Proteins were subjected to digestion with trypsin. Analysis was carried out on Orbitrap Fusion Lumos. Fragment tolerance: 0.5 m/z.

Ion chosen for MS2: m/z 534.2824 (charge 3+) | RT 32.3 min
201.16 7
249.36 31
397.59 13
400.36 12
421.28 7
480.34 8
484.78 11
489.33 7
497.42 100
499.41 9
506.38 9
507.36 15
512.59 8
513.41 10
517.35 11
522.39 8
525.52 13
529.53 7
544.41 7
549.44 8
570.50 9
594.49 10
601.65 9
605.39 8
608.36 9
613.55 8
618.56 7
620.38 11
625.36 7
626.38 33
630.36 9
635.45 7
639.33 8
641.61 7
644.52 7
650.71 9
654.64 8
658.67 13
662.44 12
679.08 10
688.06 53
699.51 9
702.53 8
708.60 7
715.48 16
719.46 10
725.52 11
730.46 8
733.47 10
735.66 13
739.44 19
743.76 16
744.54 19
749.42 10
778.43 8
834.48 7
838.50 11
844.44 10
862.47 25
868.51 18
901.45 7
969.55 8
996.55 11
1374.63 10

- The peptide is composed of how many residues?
  15 residues long.

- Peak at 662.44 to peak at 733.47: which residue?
  A gap of 71.03 fits alanine (A), residue mass 71.04.

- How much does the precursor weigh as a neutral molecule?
  Multiplying (m/z − 1.00728) by 3 gives a neutral mass of 1599.825 Da.

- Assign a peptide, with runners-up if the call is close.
  YLSGIAGAELEPPQR (very strong)

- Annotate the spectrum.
  249.36 → y4++
400.36 → y3
421.28 → b4
480.34 → y4-NH3
497.42 → y4
506.38 → a5
525.52 → y10-H2O++
601.65 → b12++
605.39 → b6
608.36 → y5-H2O
626.38 → y5
662.44 → b7
719.46 → y14++
733.47 → b8
739.44 → y6
844.44 → b9-H2O
862.47 → b9
868.51 → y7
996.55 → y9

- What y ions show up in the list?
  y3, y4, y5, y6, y7, y9 and y14.